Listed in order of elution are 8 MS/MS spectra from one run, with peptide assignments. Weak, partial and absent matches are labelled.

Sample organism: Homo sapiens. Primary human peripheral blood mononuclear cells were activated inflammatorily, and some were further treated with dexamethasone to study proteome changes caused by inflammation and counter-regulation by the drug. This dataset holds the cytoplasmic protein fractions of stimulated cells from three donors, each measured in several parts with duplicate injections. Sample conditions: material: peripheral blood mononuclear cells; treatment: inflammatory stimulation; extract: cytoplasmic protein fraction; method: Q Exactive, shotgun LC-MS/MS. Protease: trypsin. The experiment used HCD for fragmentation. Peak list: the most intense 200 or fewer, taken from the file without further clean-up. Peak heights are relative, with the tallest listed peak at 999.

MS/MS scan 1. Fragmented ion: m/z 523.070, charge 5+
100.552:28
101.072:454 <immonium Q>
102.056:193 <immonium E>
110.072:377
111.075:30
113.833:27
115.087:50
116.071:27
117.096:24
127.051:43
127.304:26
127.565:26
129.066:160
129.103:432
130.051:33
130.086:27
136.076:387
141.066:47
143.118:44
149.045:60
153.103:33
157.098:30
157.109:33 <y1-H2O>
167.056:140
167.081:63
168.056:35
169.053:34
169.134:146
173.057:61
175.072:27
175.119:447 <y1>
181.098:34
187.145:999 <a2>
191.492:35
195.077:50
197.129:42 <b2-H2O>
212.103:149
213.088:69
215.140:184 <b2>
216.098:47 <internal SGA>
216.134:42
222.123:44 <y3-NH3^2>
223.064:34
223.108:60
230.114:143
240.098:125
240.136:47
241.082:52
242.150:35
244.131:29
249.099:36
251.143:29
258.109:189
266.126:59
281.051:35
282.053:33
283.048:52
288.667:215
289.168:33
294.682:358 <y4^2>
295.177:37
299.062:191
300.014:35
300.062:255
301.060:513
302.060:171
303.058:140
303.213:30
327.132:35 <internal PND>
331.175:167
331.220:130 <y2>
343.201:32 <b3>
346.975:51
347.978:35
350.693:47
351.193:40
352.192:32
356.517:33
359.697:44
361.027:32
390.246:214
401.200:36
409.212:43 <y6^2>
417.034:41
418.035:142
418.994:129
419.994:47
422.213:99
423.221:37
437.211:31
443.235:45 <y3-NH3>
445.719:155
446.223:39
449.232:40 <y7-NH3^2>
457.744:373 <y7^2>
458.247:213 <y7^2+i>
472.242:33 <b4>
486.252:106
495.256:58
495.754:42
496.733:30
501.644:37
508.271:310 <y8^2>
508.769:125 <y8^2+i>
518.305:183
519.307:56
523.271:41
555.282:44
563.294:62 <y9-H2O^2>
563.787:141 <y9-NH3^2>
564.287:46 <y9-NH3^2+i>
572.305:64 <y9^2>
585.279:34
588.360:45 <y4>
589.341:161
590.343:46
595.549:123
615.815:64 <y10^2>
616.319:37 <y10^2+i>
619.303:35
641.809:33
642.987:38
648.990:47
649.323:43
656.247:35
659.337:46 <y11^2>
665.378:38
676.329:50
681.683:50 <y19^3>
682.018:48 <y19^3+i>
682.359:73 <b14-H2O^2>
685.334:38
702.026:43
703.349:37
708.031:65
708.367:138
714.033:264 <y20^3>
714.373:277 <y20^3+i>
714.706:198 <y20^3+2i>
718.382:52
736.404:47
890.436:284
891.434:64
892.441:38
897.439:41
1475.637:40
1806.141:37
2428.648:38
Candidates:
1) TLQEPVARPSGASSSQTPNDKERR, 99%
Protein match: tRNA-uridine aminocarboxypropyltransferase 2 (DTWD2, Q8NBA8)
Position in protein: 9-32

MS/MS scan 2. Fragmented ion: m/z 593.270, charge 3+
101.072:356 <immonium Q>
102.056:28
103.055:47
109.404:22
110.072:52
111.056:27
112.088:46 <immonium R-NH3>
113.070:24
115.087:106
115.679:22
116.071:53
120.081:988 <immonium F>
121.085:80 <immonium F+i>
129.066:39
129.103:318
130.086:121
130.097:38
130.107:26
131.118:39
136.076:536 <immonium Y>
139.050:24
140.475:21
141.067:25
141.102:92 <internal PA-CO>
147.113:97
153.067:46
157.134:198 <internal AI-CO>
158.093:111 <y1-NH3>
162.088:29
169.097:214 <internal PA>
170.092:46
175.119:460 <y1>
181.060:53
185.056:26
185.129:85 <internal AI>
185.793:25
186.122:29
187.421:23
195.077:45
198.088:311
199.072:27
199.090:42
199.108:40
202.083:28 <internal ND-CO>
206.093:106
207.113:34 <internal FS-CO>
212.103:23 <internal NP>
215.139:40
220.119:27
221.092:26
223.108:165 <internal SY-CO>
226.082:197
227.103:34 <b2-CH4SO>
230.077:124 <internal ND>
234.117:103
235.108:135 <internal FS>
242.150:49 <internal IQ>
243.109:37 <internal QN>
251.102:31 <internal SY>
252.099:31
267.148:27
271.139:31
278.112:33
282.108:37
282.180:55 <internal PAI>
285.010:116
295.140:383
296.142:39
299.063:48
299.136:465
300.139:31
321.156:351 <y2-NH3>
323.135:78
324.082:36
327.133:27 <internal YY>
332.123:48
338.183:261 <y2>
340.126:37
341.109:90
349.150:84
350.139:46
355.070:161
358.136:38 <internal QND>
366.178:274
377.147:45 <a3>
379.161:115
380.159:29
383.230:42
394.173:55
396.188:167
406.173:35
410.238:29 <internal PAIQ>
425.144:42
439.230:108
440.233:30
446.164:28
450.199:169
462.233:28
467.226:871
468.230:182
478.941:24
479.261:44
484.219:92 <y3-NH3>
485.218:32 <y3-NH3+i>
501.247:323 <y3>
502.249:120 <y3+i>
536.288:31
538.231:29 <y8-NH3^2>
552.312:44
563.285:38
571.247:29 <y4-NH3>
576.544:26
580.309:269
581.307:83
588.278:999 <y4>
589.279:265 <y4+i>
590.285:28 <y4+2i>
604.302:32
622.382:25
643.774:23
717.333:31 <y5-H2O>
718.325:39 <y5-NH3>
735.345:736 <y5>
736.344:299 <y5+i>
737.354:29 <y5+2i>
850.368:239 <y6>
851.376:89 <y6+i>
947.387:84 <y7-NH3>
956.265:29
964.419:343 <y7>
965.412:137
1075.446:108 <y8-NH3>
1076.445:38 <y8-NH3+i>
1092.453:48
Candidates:
1) (+42.01)-M(+15.99)TNPAIQNDFSYYR, 90%
Protein match: CYFIP-related Rac1 interactor B (CYRIB, Q9NUQ9)
Position in protein: 147-160

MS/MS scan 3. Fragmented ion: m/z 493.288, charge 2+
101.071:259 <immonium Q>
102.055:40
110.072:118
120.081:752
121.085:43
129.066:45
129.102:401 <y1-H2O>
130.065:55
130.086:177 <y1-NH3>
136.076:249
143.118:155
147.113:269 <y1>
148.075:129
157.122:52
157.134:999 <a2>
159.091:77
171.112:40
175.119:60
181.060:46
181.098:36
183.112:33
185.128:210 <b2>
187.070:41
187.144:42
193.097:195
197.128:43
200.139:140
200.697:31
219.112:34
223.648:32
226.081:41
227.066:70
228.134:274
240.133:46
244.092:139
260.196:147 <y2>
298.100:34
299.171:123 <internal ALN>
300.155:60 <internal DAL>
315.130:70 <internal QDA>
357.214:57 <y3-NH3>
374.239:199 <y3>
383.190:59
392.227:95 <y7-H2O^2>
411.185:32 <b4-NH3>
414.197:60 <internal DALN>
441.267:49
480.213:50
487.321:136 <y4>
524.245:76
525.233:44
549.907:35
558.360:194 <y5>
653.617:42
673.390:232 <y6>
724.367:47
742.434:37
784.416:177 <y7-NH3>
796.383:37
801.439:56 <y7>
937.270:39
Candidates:
1) ALQDALNIK, 99%
Protein match: TNFAIP3-interacting protein 3 (TNIP3, Q96KP6)
Position in protein: 165-173

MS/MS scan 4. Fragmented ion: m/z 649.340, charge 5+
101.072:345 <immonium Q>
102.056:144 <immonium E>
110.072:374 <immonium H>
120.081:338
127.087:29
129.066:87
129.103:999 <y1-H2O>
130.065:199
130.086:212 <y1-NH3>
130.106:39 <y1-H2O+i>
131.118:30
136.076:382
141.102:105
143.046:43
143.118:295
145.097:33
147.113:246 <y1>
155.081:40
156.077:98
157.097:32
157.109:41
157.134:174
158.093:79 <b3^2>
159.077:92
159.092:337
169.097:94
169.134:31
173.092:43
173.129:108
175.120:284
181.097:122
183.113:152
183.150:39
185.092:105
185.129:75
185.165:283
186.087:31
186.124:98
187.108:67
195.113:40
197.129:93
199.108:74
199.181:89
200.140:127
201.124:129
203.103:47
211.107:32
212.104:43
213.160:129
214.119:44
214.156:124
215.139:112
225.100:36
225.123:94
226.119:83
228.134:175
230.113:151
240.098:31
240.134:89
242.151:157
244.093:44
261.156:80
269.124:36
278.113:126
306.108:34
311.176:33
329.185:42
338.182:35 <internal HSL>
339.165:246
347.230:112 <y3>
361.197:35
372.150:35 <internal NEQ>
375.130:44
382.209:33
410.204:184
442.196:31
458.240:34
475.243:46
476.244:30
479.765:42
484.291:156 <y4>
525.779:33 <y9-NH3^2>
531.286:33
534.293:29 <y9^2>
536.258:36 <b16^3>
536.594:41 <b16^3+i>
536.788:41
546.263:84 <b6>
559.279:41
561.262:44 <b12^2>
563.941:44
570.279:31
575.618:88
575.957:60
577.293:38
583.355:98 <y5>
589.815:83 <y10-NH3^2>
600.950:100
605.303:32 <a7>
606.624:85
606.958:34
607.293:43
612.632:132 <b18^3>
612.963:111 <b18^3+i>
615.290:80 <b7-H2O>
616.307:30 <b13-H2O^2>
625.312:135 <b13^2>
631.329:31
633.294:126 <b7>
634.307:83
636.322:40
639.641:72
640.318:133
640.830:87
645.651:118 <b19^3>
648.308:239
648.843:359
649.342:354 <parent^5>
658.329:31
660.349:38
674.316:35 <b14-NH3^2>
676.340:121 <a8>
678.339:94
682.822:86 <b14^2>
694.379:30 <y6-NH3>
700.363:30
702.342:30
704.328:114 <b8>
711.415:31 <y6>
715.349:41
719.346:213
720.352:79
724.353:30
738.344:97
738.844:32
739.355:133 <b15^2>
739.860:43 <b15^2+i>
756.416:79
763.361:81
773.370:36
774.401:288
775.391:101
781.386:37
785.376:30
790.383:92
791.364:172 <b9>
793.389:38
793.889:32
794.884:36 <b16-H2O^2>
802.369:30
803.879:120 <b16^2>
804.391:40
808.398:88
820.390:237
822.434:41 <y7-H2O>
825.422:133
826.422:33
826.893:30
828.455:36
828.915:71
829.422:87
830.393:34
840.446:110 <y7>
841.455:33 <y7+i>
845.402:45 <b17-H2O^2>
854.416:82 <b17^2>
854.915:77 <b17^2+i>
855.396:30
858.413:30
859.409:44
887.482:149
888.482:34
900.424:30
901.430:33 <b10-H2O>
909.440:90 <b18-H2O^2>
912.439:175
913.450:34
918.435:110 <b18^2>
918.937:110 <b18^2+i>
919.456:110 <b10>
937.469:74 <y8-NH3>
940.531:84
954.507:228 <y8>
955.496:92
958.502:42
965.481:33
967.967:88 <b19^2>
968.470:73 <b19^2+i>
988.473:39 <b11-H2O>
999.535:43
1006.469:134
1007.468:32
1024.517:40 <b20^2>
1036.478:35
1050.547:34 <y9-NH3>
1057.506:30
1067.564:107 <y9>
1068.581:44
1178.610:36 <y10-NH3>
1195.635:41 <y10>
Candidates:
1) RASSSGSASKSDKDLETQVIQLNEQVHSLK, 99%
Protein match: Microtubule-associated protein RP/EB family member 2 (MAPRE2, Q15555)
Position in protein: 226-255

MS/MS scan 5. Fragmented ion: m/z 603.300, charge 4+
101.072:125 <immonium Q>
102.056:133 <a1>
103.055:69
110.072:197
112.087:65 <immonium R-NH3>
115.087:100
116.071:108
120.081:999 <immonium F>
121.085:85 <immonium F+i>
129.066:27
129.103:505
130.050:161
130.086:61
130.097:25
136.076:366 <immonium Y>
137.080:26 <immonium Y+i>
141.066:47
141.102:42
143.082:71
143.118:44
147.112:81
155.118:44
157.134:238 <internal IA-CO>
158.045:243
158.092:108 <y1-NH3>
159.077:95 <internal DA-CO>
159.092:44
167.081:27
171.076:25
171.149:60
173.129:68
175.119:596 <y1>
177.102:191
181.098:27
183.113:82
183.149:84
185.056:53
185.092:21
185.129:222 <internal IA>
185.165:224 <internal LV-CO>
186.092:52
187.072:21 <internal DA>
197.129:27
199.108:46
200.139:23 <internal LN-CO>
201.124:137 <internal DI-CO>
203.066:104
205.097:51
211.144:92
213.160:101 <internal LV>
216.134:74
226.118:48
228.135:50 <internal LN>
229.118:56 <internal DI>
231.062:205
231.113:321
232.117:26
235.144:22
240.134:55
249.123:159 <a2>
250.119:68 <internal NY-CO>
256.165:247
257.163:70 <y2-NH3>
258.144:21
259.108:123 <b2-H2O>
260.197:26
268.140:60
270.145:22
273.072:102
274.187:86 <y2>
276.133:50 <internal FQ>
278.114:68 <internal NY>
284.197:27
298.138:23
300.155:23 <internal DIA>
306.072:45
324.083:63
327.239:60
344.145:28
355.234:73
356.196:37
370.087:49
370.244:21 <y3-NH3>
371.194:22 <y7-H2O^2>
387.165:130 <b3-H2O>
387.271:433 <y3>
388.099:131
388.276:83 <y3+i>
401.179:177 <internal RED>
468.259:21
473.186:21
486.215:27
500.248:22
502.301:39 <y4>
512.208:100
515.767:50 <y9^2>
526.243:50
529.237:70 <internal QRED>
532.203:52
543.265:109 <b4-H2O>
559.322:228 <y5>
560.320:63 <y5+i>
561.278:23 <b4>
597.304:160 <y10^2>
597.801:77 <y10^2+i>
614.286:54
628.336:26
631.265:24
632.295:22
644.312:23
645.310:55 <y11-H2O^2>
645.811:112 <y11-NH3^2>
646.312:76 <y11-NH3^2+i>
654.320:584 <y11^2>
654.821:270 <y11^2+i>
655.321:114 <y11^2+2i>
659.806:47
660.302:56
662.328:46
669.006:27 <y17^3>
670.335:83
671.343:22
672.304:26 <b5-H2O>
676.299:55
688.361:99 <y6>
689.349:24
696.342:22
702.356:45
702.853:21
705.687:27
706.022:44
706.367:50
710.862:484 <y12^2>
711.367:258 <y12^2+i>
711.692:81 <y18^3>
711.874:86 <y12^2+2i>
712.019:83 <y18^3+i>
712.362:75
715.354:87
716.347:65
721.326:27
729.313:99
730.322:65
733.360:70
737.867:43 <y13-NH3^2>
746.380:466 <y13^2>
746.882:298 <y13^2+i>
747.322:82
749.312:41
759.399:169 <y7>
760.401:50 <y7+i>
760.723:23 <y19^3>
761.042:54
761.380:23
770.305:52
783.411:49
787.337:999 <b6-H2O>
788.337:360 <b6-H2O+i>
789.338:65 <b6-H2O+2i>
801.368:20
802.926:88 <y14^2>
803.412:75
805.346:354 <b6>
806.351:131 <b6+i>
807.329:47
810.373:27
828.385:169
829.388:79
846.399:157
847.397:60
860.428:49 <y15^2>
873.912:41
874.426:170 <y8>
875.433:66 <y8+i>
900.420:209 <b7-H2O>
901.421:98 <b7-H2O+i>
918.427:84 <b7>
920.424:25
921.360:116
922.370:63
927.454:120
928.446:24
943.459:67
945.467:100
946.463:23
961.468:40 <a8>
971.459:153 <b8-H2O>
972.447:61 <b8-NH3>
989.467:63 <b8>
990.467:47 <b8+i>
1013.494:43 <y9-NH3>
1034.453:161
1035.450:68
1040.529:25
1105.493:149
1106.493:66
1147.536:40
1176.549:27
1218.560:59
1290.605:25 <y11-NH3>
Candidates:
1) EFQREDIALNYRDAEGDLVR as its M+1 isotope, 90%
Protein match: Neutrophil cytosol factor 4 (NCF4, Q15080)
Position in protein: 277-296

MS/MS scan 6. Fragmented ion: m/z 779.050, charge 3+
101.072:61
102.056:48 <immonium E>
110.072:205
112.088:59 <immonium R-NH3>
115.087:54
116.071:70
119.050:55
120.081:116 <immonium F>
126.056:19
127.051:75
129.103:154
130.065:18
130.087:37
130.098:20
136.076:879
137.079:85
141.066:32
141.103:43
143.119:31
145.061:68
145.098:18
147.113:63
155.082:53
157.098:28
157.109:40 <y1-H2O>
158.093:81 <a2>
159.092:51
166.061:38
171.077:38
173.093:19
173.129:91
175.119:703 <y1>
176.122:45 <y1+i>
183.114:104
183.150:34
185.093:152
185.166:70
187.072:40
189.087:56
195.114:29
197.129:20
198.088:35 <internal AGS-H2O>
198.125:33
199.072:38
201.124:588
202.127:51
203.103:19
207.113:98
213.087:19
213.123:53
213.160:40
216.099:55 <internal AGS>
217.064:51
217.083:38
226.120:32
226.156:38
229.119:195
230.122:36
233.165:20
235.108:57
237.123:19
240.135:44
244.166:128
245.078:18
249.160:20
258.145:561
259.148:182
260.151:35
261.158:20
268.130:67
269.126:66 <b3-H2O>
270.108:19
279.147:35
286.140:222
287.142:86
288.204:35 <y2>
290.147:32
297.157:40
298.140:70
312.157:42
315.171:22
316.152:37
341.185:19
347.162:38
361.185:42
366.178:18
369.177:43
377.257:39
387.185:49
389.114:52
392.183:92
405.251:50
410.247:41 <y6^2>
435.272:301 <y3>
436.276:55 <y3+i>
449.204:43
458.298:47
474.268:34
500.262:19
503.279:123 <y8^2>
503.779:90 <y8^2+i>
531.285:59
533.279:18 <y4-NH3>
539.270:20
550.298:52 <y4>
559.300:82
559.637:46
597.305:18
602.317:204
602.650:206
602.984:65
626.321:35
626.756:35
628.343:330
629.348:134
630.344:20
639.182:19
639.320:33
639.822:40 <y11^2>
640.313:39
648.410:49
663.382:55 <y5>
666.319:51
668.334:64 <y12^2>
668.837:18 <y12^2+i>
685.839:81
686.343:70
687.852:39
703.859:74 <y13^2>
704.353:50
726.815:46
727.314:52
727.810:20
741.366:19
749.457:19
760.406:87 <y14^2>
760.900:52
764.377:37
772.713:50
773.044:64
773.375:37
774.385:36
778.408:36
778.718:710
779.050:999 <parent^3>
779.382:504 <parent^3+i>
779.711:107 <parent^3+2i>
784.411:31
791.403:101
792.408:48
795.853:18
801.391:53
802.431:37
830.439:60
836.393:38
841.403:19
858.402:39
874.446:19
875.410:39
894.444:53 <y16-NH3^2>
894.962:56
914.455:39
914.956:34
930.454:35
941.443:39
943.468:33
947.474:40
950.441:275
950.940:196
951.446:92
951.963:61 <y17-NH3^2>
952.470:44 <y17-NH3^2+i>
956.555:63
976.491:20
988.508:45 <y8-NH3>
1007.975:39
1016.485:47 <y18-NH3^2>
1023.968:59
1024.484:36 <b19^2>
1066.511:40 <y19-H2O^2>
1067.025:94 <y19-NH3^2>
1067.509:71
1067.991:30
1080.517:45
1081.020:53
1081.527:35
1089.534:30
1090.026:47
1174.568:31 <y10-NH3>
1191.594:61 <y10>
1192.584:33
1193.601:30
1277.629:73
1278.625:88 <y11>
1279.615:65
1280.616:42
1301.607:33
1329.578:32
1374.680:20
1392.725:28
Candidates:
1) (+43.01)-AATEDERLAGSGEGERLDFLR, 99%
Protein match: Geranylgeranyl transferase type-1 subunit beta (PGGT1B, P53609)
Position in protein: 2-22

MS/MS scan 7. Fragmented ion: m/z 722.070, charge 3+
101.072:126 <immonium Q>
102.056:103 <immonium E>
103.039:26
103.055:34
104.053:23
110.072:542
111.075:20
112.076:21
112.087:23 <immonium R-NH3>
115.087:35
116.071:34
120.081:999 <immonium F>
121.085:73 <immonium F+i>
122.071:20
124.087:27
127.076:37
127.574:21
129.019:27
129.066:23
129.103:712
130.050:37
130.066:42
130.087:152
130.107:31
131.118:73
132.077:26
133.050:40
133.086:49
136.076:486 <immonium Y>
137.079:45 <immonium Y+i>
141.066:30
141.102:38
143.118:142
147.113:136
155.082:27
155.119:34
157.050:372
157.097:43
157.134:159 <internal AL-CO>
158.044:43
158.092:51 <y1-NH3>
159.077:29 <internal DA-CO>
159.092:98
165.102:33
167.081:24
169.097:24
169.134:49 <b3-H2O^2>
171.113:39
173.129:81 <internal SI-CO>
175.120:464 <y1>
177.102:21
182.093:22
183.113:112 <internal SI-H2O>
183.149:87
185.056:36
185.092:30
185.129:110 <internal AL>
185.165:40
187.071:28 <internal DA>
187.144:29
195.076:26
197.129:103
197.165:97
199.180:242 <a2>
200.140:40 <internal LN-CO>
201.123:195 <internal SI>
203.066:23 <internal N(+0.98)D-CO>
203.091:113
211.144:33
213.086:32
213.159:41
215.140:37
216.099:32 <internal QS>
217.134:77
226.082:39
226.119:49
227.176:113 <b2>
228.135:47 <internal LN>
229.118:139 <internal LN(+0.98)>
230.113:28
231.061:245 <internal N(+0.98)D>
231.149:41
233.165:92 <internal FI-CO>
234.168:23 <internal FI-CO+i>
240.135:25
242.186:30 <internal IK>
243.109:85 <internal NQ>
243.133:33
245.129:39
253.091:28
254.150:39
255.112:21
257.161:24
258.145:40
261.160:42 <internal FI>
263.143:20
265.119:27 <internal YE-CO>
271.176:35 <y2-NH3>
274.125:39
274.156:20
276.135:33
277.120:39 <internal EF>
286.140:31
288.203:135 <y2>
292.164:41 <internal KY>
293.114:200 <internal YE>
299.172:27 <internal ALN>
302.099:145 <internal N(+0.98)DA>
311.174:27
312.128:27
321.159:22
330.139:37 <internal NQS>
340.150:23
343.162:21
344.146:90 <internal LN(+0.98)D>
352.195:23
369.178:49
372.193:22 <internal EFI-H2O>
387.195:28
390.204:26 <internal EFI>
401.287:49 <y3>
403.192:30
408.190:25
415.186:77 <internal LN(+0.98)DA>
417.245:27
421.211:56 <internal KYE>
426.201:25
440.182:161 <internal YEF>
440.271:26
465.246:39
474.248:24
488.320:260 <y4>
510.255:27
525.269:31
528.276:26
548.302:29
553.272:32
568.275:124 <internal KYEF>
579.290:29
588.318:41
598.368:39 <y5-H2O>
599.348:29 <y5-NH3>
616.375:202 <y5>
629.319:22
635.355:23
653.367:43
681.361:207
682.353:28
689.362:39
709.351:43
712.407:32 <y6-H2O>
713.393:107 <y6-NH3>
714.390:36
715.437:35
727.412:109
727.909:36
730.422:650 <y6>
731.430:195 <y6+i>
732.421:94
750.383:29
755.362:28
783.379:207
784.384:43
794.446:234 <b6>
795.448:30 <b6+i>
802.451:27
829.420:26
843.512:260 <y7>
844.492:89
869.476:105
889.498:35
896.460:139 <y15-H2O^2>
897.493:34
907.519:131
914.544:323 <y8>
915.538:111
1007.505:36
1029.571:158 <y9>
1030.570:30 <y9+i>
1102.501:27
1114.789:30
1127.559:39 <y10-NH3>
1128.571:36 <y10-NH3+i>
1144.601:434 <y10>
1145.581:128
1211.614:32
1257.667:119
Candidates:
1) IIKYEFILN(+0.98)DALNQSIIR, 99%
Protein match: Interleukin-1 alpha (IL1A, P01583)
Position in protein: 129-146

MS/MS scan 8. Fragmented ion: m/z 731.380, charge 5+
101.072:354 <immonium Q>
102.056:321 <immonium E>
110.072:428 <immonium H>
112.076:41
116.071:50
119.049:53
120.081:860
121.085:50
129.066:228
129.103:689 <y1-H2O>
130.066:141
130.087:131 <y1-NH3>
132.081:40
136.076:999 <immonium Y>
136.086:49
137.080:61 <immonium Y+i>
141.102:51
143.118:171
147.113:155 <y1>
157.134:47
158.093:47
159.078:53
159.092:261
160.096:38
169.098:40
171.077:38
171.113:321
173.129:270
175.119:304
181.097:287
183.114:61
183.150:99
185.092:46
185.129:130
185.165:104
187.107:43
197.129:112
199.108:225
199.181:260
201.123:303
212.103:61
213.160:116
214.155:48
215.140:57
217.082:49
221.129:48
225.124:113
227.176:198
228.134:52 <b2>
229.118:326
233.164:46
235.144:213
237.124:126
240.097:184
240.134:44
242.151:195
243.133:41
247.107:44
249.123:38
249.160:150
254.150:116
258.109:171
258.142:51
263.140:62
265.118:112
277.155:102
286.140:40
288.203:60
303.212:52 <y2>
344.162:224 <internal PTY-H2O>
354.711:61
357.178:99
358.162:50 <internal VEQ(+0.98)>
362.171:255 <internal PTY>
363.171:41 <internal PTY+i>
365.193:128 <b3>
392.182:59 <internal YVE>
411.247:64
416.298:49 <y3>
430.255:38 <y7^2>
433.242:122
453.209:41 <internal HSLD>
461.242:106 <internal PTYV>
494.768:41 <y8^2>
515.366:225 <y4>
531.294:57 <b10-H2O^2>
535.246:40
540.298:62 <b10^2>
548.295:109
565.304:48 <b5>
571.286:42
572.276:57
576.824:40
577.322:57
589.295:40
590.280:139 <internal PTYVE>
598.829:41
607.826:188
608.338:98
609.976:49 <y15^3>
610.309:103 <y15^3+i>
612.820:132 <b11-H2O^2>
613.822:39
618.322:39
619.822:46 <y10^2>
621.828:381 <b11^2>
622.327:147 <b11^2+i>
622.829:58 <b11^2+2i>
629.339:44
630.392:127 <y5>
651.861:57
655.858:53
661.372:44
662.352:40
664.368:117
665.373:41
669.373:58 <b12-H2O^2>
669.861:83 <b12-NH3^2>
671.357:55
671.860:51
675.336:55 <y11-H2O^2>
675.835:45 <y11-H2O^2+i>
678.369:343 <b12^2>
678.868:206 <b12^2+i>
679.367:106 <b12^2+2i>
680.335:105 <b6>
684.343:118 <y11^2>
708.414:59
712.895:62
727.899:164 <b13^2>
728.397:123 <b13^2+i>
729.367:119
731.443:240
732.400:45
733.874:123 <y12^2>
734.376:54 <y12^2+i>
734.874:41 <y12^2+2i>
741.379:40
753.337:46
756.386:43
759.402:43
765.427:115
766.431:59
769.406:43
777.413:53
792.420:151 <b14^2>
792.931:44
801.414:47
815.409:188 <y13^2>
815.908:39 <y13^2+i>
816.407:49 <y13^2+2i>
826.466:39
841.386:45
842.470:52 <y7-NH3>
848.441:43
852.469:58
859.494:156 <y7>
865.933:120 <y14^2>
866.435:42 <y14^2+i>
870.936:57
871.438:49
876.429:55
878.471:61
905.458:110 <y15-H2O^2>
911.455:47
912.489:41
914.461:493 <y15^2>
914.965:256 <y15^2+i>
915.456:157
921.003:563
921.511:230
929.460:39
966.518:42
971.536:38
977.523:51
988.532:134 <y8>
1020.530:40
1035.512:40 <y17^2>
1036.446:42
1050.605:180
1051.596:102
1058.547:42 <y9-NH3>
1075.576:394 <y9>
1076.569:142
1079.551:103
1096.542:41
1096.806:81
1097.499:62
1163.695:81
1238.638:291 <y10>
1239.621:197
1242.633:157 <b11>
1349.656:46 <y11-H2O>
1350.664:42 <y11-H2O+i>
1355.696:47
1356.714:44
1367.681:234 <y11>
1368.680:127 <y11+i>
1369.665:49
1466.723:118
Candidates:
1) LNHSLDKGTLYIVEQ(+0.98)IPTYVEYSEQTDVLRK, 65%
2) LNHSLDKGTLYIVEQIPTYVEYSEQTDVLRK as its M+1 isotope, 30%
Protein match: Phospholipase B-like 1 (PLBD1, Q6P4A8)
Position in protein: 365-395